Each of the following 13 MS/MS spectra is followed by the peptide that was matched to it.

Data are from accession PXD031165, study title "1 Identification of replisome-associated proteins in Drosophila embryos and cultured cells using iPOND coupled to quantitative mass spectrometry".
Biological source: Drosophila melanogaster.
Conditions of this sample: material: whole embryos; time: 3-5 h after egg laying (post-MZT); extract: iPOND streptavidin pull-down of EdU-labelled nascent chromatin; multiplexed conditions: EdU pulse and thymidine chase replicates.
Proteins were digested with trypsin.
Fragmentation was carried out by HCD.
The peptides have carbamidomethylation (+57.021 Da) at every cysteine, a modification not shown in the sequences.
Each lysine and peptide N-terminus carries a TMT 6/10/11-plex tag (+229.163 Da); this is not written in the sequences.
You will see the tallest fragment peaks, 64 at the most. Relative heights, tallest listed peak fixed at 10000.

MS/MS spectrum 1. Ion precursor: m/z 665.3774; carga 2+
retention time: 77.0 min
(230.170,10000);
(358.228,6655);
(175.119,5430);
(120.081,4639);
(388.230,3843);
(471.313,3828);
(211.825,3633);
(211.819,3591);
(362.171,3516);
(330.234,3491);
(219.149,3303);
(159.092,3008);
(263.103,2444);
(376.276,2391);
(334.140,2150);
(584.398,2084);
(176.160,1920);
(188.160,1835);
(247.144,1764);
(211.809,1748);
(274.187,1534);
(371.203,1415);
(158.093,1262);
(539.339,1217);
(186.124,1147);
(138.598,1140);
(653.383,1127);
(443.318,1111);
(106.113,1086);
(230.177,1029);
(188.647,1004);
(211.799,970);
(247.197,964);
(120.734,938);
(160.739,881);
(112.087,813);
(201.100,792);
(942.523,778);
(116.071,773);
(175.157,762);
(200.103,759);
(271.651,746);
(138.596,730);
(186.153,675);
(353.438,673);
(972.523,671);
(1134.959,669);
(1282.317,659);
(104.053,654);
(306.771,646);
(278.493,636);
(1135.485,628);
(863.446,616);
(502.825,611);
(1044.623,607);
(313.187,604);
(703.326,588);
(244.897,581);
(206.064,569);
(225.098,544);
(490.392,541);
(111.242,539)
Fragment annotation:
175.119 y1 +R
274.187 y2 +V
388.230 y3 +N
972.523 y8
358.228 b1 +Q
471.313 b2 +L
584.398 b3 +L
942.523 b6 +WGD
158.093 y1-17
371.203 y3-17
330.234 a1
443.318 a2
112.087 immonium R-17
159.092 immonium W
230.170 tag ion
Peptide matches:
1. QLLWGDNVR [99%]

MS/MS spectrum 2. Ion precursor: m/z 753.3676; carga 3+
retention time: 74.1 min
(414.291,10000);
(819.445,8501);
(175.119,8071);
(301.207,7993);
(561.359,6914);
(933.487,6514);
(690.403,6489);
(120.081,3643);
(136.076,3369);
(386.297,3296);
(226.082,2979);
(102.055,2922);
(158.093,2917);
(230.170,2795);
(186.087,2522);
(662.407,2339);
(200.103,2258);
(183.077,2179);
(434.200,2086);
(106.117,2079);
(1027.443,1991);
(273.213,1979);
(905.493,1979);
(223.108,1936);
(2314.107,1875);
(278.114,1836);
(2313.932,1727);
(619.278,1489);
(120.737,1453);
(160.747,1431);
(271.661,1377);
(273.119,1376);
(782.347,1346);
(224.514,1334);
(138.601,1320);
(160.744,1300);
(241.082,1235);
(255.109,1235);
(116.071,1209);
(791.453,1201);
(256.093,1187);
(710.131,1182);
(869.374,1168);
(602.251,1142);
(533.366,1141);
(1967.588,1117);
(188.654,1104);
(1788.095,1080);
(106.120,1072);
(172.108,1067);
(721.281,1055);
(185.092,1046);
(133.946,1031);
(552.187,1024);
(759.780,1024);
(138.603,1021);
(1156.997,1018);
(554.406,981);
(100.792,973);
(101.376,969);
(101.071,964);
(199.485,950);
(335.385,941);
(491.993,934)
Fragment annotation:
175.119 y1 +R
434.200 y4 +SGD
619.278 y6 +NA
782.347 y7 +Y
869.374 y8 +S
1027.443 y10 +AS
301.207 b1 +A
414.291 b2 +I
561.359 b3 +F
690.403 b4 +E
819.445 b5 +E
933.487 b6 +N
158.093 y1-17
273.119 y2-17
602.251 y6-17
273.213 a1
386.297 a2
533.366 a3
662.407 a4
791.453 a5
905.493 a6
172.108 internal AQ-28
186.087 internal NA
200.103 internal AQ
278.114 internal YN
101.071 immonium Q
102.055 immonium E
120.081 immonium F
136.076 immonium Y
230.170 tag ion
Peptide matches:
1. AIFEENVAQASSYNASGDR [99%]

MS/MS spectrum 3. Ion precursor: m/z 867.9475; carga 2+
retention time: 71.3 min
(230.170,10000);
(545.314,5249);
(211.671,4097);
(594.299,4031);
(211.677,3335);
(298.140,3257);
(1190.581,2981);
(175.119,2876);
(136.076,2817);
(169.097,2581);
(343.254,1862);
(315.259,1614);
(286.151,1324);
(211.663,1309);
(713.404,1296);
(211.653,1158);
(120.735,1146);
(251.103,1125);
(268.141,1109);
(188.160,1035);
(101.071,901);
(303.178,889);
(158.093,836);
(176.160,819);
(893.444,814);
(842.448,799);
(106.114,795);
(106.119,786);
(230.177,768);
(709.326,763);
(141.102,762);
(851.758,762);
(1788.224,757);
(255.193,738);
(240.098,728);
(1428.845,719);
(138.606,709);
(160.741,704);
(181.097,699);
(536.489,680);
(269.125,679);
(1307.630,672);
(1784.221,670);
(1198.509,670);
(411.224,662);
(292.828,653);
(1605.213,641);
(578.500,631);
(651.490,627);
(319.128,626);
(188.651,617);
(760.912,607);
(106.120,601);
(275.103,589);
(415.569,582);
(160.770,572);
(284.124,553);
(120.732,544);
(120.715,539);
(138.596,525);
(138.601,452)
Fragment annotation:
175.119 y1 +R
303.178 y2 +Q
594.299 y4 +YQ
709.326 y5 +D
893.444 y7 +LA
1190.581 y10 +PAE
343.254 b1 +I
545.314 b3 +SD
713.404 b5 +PA
842.448 b6 +E
158.093 y1-17
286.151 y2-17
315.259 a1
284.124 internal DPA
298.140 internal PAE
411.224 internal PAEL
101.071 immonium Q
136.076 immonium Y
230.170 tag ion
Peptide matches:
1. ISDPAELADYQQR [99%]

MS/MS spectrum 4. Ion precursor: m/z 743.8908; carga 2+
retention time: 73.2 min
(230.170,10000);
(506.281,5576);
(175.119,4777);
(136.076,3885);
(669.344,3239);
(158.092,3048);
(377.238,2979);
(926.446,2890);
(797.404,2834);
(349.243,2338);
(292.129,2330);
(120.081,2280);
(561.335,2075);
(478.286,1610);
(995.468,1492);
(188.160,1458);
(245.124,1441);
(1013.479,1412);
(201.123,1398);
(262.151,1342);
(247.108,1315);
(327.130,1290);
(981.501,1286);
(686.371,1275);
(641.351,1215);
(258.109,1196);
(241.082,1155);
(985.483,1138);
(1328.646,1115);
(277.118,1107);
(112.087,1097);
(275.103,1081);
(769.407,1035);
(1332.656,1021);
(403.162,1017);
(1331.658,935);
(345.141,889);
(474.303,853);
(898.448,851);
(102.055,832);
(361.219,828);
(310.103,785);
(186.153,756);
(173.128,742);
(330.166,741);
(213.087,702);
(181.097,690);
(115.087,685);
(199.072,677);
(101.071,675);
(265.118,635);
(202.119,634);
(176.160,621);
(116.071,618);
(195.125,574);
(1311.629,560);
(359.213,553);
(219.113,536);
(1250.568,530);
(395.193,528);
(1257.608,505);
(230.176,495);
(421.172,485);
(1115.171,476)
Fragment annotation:
175.119 y1 +R
262.151 y2 +S
361.219 y3 +V
474.303 y4 +L
561.335 y5 +S
981.501 y8 +YQE
377.238 b1 +F
506.281 b2 +E
669.344 b3 +Y
797.404 b4 +Q
926.446 b5 +E
1013.479 b6 +S
158.092 y1-17
245.124 y2-17
995.468 b6-18
349.243 a1
478.286 a2
641.351 a3
769.407 a4
898.448 a5
985.483 a6
173.128 internal SL-28
201.123 internal SL
258.109 internal QE
292.129 internal YQ
327.130 internal QES-18
330.166 internal ESL
345.141 internal QES
403.162 internal EYQ-18
421.172 internal EYQ
101.071 immonium Q
102.055 immonium E
112.087 immonium R-17
120.081 immonium F
136.076 immonium Y
230.170 tag ion
Peptide matches:
1. FEYQESLVSR [99%]

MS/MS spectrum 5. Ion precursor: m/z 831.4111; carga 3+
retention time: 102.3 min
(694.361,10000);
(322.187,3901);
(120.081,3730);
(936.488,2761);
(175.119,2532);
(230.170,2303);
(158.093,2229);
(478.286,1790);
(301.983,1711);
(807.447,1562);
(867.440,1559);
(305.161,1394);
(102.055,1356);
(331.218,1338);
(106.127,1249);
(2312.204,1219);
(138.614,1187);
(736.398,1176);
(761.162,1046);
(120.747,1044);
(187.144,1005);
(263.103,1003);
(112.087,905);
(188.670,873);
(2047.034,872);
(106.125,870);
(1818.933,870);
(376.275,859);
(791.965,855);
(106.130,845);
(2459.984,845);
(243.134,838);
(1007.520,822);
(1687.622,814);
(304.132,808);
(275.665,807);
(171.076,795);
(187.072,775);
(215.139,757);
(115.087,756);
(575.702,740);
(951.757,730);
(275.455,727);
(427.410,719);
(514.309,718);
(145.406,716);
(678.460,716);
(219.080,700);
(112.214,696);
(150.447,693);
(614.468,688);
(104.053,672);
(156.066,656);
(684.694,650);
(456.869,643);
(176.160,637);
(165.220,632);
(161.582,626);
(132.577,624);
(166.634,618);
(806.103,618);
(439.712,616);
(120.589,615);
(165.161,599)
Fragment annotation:
175.119 y1 +R
322.187 y2 +F
736.398 y6
867.440 y7 +M
331.218 b1 +T
478.286 b2 +F
694.361 b4 +TD
807.447 b5 +L
936.488 b6 +E
1007.520 b7 +A
158.093 y1-17
305.161 y2-17
187.072 internal AD
187.144 internal TL-28
215.139 internal TL
243.134 internal LE
263.103 internal FD
304.132 internal MAT
102.055 immonium E
104.053 immonium M
112.087 immonium R-17
120.081 immonium F
230.170 tag ion
Peptide matches:
1. TFTDLEADQLFDMATLEFR [99%]

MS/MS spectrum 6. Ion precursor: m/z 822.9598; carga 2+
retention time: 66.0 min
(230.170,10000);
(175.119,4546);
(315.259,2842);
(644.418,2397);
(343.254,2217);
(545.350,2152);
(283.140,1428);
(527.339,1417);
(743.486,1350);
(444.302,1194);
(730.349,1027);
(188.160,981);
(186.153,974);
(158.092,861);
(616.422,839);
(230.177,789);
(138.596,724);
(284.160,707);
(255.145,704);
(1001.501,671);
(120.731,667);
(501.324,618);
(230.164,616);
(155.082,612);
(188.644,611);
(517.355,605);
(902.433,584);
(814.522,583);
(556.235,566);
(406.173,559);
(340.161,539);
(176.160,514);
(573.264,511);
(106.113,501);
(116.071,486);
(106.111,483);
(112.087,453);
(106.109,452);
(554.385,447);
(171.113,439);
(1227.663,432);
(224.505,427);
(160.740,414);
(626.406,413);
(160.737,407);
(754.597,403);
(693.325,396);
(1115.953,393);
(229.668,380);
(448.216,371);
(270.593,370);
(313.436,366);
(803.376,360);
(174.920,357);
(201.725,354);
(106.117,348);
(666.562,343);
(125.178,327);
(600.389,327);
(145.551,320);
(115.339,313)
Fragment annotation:
175.119 y1 +R
448.216 y4 +GTD
730.349 y7 +PGQ
902.433 y9 +AT
1001.501 y10 +V
343.254 b1 +I
444.302 b2 +T
545.350 b3 +T
644.418 b4 +V
743.486 b5 +V
814.522 b6 +A
158.092 y1-17
527.339 b3-18
626.406 b4-18
315.259 a1
517.355 a3
616.422 a4
155.082 internal PG
171.113 internal VA
283.140 internal PGQ
340.161 internal PGQG
556.235 internal PGQGTD
112.087 immonium R-17
230.170 tag ion
Peptide matches:
1. ITTVVATPGQGTDR [99%]

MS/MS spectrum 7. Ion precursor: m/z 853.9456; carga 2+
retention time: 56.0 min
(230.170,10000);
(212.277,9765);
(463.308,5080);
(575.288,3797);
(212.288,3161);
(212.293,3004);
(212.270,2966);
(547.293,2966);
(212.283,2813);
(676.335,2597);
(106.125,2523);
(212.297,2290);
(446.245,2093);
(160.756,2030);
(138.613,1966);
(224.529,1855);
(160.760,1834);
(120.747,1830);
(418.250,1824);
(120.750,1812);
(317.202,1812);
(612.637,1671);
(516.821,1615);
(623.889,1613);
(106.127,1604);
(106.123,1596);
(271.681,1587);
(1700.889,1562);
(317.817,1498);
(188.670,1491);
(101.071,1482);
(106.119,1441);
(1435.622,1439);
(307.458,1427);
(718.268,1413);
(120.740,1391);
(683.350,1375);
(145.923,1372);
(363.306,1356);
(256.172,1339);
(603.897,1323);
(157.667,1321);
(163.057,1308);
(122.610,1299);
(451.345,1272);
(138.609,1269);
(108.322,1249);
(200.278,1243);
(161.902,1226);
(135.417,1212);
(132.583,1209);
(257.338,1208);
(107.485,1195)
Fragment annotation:
463.308 y2 +SK
317.202 b1 +S
446.245 b2 +E
575.288 b3 +E
418.250 a2
547.293 a3
101.071 immonium Q
230.170 tag ion
Peptide matches:
1. SEEEPTQVDSK [90%]

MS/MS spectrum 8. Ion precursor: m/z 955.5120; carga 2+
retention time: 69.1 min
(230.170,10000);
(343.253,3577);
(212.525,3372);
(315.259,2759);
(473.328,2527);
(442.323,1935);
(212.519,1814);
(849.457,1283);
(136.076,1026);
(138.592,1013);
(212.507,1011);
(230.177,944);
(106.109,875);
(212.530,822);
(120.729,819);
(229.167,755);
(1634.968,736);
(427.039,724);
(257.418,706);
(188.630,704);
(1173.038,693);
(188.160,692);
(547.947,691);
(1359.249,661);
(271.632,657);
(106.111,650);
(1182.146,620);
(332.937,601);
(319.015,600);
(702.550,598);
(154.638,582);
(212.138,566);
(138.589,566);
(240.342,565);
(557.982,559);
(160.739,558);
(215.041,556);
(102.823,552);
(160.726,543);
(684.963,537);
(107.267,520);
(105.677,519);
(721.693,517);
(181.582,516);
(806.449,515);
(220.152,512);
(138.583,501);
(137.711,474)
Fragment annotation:
473.328 y2 +PK
343.253 b1 +L
442.323 b2 +V
849.457 b5 +YED
315.259 a1
136.076 immonium Y
230.170 tag ion
Peptide matches:
1. LVYEDTQEETPK [90%]

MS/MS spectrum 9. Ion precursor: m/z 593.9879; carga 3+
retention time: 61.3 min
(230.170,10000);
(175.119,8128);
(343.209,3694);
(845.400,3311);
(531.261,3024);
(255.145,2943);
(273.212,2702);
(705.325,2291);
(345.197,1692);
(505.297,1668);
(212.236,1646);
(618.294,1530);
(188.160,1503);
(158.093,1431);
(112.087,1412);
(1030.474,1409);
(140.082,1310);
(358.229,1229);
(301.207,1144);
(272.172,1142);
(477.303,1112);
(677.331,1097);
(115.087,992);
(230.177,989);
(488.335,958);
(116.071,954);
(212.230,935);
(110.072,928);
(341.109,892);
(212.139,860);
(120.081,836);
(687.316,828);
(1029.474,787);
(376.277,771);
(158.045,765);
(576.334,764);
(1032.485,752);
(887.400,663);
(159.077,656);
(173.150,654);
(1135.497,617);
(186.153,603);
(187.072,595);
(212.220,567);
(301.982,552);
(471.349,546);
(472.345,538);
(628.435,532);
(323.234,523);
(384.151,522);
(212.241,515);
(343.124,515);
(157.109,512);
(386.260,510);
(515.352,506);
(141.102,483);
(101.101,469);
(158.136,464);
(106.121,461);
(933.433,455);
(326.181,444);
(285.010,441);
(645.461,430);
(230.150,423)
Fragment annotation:
175.119 y1 +R
645.461 y3 +LK
323.234 y3^2
345.197 b1 +D
531.261 b3 +AD
618.294 b4 +S
705.325 b5 +S
933.433 b7 +VE
1135.497 b9 +SD
157.109 y1-18
158.093 y1-17
515.352 y2-17
628.435 y3-17
687.316 b5-18
677.331 a5
112.087 immonium R-17
230.170 tag ion
Peptide matches:
1. DADSSVESDLKR [99%]

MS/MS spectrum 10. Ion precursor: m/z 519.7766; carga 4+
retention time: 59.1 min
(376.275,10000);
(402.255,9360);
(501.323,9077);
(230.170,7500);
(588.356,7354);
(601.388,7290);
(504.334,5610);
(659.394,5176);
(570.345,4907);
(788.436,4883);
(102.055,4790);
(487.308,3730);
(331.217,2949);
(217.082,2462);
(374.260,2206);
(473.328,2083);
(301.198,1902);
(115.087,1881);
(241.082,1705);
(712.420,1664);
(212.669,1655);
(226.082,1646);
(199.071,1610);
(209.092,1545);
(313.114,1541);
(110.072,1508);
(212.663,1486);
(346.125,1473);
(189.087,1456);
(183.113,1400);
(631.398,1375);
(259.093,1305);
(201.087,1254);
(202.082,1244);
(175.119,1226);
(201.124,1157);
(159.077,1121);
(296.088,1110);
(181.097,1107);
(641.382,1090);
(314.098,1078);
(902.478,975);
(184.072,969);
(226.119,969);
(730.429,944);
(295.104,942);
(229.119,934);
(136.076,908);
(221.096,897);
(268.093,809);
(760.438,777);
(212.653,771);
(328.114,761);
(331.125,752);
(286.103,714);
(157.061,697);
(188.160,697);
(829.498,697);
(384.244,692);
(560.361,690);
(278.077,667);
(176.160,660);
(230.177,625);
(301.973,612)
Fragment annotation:
376.275 y1 +K
504.334 y2 +Q
601.388 y3 +P
301.198 y3^2
730.429 y4 +E
829.498 y5 +V
331.217 b1 +T
402.255 b2 +A
501.323 b3 +V
588.356 b4 +S
659.394 b5 +A
788.436 b6 +E
902.478 b7 +N
487.308 y2-17
712.420 y4-18
384.244 b2-18
570.345 b4-18
641.382 b5-18
374.260 a2
473.328 a3
560.361 a4
631.398 a5
760.438 a6
159.077 internal SA
184.072 internal NS-18
189.087 internal SE-28
199.071 internal SE-18
201.087 internal AE
201.124 internal EV-28
202.082 internal NS
217.082 internal SE
226.119 internal PQ
229.119 internal EV
241.082 internal EE-18
259.093 internal EE
313.114 internal ENS-18
328.114 internal SEE-18
331.125 internal ENS
346.125 internal SEE
102.055 immonium E
230.170 tag ion
Peptide matches:
1. TAVSAENSEEVEPQK [99%]

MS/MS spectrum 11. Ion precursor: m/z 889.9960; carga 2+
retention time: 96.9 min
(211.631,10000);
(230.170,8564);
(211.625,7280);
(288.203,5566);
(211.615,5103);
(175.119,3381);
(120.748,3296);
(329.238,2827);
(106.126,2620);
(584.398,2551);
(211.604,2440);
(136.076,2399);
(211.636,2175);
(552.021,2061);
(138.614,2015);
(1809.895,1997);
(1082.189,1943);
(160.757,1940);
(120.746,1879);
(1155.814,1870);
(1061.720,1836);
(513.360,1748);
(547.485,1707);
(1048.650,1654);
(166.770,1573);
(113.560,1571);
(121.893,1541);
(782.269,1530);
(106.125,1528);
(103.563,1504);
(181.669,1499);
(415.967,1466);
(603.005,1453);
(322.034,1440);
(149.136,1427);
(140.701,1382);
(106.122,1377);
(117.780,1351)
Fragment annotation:
175.119 y1 +R
288.203 y2 +L
329.238 b1 +V
513.360 b3 +LA
584.398 b4 +A
136.076 immonium Y
230.170 tag ion
Peptide matches:
1. VLAALESVYNSDLR [90%]

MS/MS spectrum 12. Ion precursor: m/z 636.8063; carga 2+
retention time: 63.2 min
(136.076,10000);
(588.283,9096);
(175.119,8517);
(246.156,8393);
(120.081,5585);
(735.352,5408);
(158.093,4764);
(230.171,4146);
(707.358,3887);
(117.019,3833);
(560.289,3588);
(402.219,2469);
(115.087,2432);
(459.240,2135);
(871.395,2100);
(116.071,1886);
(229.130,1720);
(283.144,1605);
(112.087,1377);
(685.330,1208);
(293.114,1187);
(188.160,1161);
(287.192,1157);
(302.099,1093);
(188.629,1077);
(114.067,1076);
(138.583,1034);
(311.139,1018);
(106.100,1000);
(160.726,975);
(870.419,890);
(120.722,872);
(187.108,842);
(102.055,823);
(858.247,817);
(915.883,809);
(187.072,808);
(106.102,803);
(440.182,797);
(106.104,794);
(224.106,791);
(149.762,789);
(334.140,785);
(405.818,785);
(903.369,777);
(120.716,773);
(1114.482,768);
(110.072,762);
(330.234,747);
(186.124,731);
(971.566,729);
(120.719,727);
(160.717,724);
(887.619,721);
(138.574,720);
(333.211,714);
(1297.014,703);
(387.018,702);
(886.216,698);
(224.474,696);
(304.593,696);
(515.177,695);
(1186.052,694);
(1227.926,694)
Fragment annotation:
175.119 y1 +R
246.156 y2 +A
685.330 y5 +FYE
871.395 y7 +GE
287.192 b1 +G
402.219 b2 +D
459.240 b3 +G
588.283 b4 +E
735.352 b5 +F
158.093 y1-17
229.130 y2-17
560.289 a4
707.358 a5
187.072 internal GE
283.144 internal FY-28
293.114 internal YE
302.099 internal DGE
311.139 internal FY
334.140 internal GEF
440.182 internal EFY
102.055 immonium E
112.087 immonium R-17
120.081 immonium F
136.076 immonium Y
230.171 tag ion
Peptide matches:
1. GDGEFYEAR [99%]

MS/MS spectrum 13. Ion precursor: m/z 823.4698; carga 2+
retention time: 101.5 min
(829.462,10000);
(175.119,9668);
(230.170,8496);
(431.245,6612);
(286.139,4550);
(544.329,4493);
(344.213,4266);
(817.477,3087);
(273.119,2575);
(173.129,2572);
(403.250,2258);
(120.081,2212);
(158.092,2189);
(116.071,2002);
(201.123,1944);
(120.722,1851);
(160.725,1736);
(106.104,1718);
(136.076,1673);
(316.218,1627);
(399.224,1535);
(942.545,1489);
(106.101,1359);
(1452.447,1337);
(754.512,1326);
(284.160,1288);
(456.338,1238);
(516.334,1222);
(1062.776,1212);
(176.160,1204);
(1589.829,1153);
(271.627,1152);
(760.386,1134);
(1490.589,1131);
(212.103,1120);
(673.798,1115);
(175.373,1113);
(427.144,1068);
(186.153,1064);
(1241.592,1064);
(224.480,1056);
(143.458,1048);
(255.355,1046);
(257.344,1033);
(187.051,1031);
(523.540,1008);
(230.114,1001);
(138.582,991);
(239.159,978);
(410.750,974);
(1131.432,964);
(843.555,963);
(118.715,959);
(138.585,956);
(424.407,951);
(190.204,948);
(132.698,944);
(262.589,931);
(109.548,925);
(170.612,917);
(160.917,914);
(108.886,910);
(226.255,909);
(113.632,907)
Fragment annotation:
175.119 y1 +R
817.477 y7
344.213 b1 +N
431.245 b2 +S
544.329 b3 +I
829.462 b6 +LGD
942.545 b7 +I
158.092 y1-17
273.119 y2-17
316.218 a1
403.250 a2
516.334 a3
173.129 internal SI-28
201.123 internal SI
286.139 internal LGD
399.224 internal ILGD
230.170 tag ion
Peptide matches:
1. NSILGDILTSIDR [99%]